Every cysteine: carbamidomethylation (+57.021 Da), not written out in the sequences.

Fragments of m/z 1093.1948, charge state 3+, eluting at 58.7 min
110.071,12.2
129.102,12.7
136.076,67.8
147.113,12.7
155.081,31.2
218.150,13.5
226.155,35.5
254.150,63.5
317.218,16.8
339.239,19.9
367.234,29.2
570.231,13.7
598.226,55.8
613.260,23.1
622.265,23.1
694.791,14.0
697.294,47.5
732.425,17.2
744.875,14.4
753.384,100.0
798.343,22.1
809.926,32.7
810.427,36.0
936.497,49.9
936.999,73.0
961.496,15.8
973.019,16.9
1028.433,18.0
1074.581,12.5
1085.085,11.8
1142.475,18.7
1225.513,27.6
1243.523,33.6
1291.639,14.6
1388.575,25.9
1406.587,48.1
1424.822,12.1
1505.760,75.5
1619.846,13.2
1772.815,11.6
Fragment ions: 753.38 y14(2+) | 1505.76 y14 | 937.00 y18(2+) 13C | 136.08 imm Y | 254.15 internal PGV | 598.23 b5 | 936.50 y18(2+) | 1406.59 b12 | 697.29 b6 | 810.43 y15(2+) 13C | 1243.52 b11 | 809.93 y15(2+) | 155.08 internal PG | 367.23 internal PGVL | 1225.51 b11-18 | 1388.58 b12-18 | 622.27 b11(2+) | 613.26 b11-18(2+) | 798.34 b7 | 1142.48 b10 | 1028.43 b9 | 732.43 y7 | 317.22 y3 | 961.50 y9 | 744.88 y14-17(2+) | 694.79 b12-18(2+) | 570.23 a5 | 218.15 y2 | 129.10 y1-18 | 147.11 y1 | 1074.58 y10 | 110.07 imm H | 1772.82 b16
Peptide call: AN[-17.0265]YEHVTTENTYPGVLPNGYLNDKATDVAK
Estimated probability: 0.70

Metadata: Organisms in this study: Sulfurospirillum multivorans and Sulfurospirillum cavolei NBRC 109482. Conditions of this sample: material: cells; extract: crude extract, short SDS gel cleanup. Protease used: trypsin. The instrument in this experiment was Orbitrap Fusion; ions were fragmented by HCD.